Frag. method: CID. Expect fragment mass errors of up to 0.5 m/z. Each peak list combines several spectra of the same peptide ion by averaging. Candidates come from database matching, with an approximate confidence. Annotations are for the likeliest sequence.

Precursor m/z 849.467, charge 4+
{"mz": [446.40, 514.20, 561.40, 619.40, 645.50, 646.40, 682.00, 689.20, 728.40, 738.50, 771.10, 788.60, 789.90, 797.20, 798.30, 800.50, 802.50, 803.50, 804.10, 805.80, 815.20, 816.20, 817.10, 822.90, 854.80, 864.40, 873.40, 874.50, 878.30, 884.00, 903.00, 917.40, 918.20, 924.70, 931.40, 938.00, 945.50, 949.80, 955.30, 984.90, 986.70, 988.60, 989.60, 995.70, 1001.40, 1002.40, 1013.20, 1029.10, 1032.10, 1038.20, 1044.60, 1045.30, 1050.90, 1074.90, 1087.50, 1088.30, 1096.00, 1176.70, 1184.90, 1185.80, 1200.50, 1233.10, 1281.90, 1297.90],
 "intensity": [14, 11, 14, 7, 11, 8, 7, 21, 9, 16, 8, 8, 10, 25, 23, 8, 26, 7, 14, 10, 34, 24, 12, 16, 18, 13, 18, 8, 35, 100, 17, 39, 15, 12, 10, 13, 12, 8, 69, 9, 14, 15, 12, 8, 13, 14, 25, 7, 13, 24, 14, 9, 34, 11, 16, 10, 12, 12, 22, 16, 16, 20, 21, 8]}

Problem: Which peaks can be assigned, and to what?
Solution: y5 at 561.40, y6 at 689.20, y7 at 802.50, y8 at 873.40, y10 at 1087.50, y11 at 1200.50, y23++ at 1184.90, y24++ at 1233.10, y25++ at 1281.90, y26+++ at 884.00, y27+++ at 917.40, y28+++ at 955.30, b31+++ at 1050.90, b7-H2O at 728.40, b8-H2O at 815.20, b5-H2O or b10++ at 514.20, y7 isotope at 803.50, y8 isotope at 874.50, y10 isotope at 1088.30

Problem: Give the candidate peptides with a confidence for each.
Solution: {"EGVFVITSPPPNVTGALHIGHALTIAIQDSLAR": "99%"}

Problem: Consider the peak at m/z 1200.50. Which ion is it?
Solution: Ion y11 is the peak at m/z 1200.50: the last 11 residues (LTIAIQDSLAR), charge 1+.

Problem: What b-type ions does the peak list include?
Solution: b31.